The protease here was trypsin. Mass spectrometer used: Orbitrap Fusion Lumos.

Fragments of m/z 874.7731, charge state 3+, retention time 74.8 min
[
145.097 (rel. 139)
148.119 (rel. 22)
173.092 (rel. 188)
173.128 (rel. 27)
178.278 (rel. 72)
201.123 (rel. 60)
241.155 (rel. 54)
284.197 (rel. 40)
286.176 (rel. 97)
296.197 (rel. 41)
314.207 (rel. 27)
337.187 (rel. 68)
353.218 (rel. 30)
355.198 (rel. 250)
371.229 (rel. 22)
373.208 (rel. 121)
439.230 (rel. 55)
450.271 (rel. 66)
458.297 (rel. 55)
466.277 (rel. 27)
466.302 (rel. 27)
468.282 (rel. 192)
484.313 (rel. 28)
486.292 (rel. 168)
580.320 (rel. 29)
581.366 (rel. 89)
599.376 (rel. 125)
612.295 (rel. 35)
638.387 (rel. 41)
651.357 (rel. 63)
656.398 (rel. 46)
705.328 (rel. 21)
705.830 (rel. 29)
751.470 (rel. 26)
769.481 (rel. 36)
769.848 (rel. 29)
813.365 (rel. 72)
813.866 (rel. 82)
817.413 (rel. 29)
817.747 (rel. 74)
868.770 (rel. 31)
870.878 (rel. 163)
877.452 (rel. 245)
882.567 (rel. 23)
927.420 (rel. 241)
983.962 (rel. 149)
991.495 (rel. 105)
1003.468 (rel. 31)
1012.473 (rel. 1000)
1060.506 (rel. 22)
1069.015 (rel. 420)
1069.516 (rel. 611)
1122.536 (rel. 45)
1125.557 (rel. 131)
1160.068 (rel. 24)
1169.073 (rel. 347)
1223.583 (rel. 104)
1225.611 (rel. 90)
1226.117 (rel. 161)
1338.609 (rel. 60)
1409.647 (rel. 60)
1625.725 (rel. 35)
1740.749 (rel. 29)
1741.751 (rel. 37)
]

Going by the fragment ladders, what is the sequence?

The precursor is at m/z 874.7731, its charge is 3+, and its neutral mass is 2621.297 Da.

Beginning at water plus a proton (19.018), read the y ions from the C-terminus:
y? 466.277: +447.259 = an unassigned stretch
y? 580.320: +114.043 = N
y? 651.357: +71.037 = A
y? 877.452: +226.095 = a mass that would fit E + P
y? 991.495: +114.043 = N
y? 1122.536: +131.041 = M
y? 1223.583: +101.047 = T
y? 1338.609: +115.026 = D
y? 1409.647: +71.038 = A
y? 1625.725: +216.078 = a mass that would fit C + L/I, or D + T, or E + S
y? 1740.749: +115.024 = D
Beyond the last y ion, up to the whole peptide (MH+): 881.56 = an unassigned stretch

b ladder, read from the N-terminal end, beginning with a proton (1.007):
b2 173.092: +172.085 = a mass that would fit A + T
b3 286.176: +113.084 = L/I
b4 373.208: +87.032 = S
b5 486.292: +113.084 = L/I
b6 599.376: +113.084 = L/I
b7 656.398: +57.022 = G
b8 769.481: +113.083 = L/I
b9 882.567: +113.086 = L/I

Result: <gap 172.085>LSLLGLLD<gap 216.078>ADTMN<gap 226.095>AN<gap 447.259>, incomplete where a mass is shown. Read L as L or I.

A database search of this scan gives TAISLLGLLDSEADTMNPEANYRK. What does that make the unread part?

TA accounts for the 172.085 gap (calc. 172.085).
SE accounts for the 216.078 gap (calc. 216.075).
PE accounts for the 226.095 gap (calc. 226.095).
YRK accounts for the 447.259 gap (calc. 447.259).
Calculated mass 2621.301 Da; observed 2621.297 Da.

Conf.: confident, 99%
Fragment assignments: 1012.473 y18++; 1069.516 y19++ isotope; 1069.015 y19++; 1169.073 y21++; 355.198 b4-H2O; 877.452 y7; 927.420 y16++; 468.282 b5-H2O; 173.092 b2; 486.292 b5; 870.878 y15++; 1226.117 y22++ isotope; 983.962 y17++; 145.097 a2; 1125.557 y20++; 599.376 b6; 373.208 b4; 991.495 y8; 1223.583 y10; 286.176 b3; 1225.611 y22++; 581.366 b6-H2O; 813.866 y14++ isotope; 817.747 y22+++ isotope; 813.365 y14++; 651.357 y5; 1409.647 y12; 1338.609 y11; 201.123 internal-IS; 439.230 y7++; 458.297 a5; 656.398 b7; 1122.536 y9; 638.387 b7-H2O; 296.197 internal-ISL-H2O; 284.197 internal-LLG; 1741.751 y15 isotope; 769.481 b8; 612.295 y10++; 1625.725 y14; 1003.468 y18-H2O++; 868.770 p-H2O+++; 769.848 y13++; 817.413 y22+++; 1740.749 y15; 705.830 y12++ isotope; 580.320 y4; 173.128 internal-IS-CO; 466.277 y3; 314.207 internal-ISL; 751.470 b8-H2O; 1160.068 y21-H2O++; 882.567 b9; 1060.506 y19-NH3++; 371.229 internal-SLLG; 705.328 y12++